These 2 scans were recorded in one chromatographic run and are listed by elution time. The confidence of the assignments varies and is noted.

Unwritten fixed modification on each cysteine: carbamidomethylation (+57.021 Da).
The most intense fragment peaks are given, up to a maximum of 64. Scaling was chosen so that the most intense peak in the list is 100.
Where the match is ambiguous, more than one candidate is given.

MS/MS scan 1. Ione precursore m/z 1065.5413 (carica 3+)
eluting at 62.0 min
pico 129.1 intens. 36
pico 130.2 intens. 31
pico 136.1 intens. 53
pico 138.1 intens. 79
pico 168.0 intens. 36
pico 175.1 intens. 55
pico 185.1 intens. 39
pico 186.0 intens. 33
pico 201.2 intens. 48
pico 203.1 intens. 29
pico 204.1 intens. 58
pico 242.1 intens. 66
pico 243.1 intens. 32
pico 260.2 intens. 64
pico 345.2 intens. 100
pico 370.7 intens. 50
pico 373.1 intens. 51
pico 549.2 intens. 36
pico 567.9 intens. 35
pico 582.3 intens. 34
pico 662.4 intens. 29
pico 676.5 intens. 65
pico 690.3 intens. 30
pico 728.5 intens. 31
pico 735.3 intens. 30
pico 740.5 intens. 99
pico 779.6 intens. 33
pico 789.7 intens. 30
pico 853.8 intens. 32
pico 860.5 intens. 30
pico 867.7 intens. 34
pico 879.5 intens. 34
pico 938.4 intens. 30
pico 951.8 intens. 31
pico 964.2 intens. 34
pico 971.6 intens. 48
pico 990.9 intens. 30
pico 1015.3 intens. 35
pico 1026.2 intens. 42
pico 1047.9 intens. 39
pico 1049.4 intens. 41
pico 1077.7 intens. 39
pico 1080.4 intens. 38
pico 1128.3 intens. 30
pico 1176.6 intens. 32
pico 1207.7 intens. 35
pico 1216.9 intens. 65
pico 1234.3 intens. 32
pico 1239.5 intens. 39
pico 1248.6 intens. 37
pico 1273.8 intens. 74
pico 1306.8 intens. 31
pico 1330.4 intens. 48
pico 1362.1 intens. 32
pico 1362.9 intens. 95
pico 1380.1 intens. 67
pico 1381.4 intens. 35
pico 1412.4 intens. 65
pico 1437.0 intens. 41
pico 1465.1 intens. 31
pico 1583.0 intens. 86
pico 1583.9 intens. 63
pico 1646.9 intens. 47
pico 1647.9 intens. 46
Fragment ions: no assignments
Likeliest peptide: unassigned
Measured neutral mass: 3193.602 Da

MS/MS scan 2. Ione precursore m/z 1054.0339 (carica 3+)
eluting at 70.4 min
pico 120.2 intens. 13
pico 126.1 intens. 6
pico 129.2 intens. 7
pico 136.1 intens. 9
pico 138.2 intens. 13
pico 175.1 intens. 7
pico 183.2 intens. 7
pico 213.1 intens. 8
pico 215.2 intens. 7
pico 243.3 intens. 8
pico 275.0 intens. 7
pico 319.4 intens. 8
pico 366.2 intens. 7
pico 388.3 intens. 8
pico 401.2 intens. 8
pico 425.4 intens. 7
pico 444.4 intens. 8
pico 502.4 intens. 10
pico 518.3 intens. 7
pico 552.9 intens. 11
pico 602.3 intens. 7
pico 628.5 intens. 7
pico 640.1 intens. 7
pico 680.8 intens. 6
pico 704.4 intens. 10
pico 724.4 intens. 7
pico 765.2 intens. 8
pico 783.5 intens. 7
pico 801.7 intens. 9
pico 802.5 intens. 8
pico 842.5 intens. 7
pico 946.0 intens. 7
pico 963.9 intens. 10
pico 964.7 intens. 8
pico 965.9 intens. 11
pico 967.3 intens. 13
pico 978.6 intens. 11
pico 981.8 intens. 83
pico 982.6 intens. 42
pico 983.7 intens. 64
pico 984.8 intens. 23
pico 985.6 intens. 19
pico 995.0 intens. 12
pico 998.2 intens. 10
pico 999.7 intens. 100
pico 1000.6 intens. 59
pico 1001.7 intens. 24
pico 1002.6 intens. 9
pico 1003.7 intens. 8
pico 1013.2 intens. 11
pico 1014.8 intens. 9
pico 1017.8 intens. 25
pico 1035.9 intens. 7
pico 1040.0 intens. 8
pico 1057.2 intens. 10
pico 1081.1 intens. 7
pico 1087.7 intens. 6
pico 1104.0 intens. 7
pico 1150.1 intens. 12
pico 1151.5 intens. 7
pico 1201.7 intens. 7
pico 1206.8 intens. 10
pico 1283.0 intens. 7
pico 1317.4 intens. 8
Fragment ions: no assignments
Likeliest peptide: not identified
Measured neutral mass: 3159.080 Da

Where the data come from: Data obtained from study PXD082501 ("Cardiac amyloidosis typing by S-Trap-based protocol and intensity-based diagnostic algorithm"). The sample was sourced from Homo sapiens. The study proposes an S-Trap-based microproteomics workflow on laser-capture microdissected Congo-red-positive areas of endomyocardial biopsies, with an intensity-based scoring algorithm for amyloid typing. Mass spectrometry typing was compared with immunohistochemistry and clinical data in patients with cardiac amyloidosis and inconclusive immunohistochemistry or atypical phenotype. Sample conditions: material: endomyocardial biopsy, amyloid-rich microdissected area; clinical group: cardiac amyloidosis; extract: S-Trap tryptic digest. For digestion, trypsin was used. Fragmentation: HCD; instrument: Orbitrap Fusion. Fragments were measured at unit resolution, so match them within 0.5 m/z.